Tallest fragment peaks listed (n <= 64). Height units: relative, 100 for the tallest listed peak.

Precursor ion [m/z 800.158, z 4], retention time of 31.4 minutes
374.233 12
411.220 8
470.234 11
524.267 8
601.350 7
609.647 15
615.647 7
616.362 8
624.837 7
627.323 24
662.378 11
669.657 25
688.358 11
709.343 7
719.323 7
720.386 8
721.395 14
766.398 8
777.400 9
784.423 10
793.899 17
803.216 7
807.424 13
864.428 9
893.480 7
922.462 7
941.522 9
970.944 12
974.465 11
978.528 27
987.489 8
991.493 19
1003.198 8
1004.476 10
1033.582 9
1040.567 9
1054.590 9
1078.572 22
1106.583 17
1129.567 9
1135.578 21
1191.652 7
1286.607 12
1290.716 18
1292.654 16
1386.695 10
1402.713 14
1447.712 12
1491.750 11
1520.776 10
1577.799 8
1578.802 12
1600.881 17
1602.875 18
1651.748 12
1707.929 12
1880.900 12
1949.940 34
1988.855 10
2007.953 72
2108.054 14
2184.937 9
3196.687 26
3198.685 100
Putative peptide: KVADALTNAVAHVDDM(ox)PNALSALSDLH(cam)AHK
Match probability: 15%
Alternative assignments: KVADALTNAVAHVDDM(ox)PNALSALSDLHAH(cam)K, 15%
Too few site-determining ions to place the modification firmly.
Assigned peaks, taking the likeliest candidate:
374.233 12 unknown
411.220 8 unknown
470.234 11 unknown
524.267 8 unknown
601.350 7 unknown
609.647 15 unknown
615.647 7 unknown
616.362 8 unknown
624.837 7 y11(2+)
627.323 24 unknown
662.378 11 y5
669.657 25 y18(3+)
688.358 11 b20(3+)
709.343 7 unknown
719.323 7 unknown
720.386 8 unknown
721.395 14 unknown
766.398 8 unknown
777.400 9 y6
784.423 10 unknown
793.899 17 unknown
803.216 7 unknown
807.424 13 unknown
864.428 9 y7
893.480 7 unknown
922.462 7 unknown
941.522 9 unknown
970.944 12 unknown
974.465 11 unknown
978.528 27 unknown
987.489 8 unknown
991.493 19 unknown
1003.198 8 unknown
1004.476 10 unknown
1033.582 9 unknown
1040.567 9 unknown
1054.590 9 b11
1078.572 22 unknown
1106.583 17 unknown
1129.567 9 unknown
1135.578 21 y10
1191.652 7 b12
1286.607 12 unknown
1290.716 18 b13
1292.654 16 unknown
1386.695 10 unknown
1402.713 14 unknown
1447.712 12 unknown
1491.750 11 unknown
1520.776 10 b15
1577.799 8 unknown
1578.802 12 unknown
1600.881 17 unknown
1602.875 18 unknown
1651.748 12 unknown
1707.929 12 unknown
1880.900 12 unknown
1949.940 34 b19
1988.855 10 unknown
2007.953 72 unknown
2108.054 14 unknown
2184.937 9 unknown
3196.687 26 unknown
3198.685 100 unknown

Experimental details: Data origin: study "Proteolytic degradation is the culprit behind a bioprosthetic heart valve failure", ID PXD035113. Sample organism: Homo sapiens. Digested with trypsin. The instrument used was maXis.